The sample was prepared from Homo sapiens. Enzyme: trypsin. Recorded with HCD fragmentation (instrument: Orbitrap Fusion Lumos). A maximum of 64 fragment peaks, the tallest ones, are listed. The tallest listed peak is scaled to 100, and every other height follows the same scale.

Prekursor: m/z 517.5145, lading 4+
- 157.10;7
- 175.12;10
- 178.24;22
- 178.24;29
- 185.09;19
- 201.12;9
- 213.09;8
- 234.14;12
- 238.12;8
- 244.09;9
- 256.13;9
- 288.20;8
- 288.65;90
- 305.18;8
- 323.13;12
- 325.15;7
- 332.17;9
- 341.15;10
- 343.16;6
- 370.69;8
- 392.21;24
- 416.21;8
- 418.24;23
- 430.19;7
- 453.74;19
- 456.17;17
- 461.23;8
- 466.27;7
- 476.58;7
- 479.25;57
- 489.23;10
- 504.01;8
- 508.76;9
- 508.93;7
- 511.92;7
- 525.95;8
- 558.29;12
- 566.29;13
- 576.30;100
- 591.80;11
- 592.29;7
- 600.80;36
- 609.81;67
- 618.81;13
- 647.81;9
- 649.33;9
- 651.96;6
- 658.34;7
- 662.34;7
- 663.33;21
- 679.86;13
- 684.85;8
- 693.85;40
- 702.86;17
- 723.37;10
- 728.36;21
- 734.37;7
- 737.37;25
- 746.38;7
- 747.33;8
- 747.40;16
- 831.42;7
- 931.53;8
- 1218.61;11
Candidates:
1) ETQDPLKLHSSPASPSSASK (90%)
Precursor error: +0.4 ppm | Explained intensity: 64% | Source protein: Protein bassoon (BSN, Q9UPA5) | Neutral mass: 2066.029 Da
Fragment ions: 157.10 (SP-CO internal), 185.09 (SP internal), 213.09 (b2-H2O), 234.14 (y2), 238.12 (SPA-H2O internal), 244.09 (QD internal), 256.13 (SPA internal), 288.65 (y6++), 305.18 (y3), 332.17 (y7++), 341.15 (b3-H2O), 343.16 (SSPA internal), 392.21 (y4), 416.21 (y9++), 430.19 (PSSAS internal), 456.17 (b4-H2O), 461.23 (y5-H2O), 479.25 (y5), 558.29 (y6-H2O), 566.29 (b10-H2O++), 576.30 (y6), 609.81 (b11-H2O++), 618.81 (b11++), 658.34 (b12-H2O++), 663.33 (y7), 693.85 (b13-H2O++), 702.86 (b13++), 734.37 (y8), 737.37 (b14-H2O++), 746.38 (b14++), 831.42 (y9), 1218.61 (b11-H2O)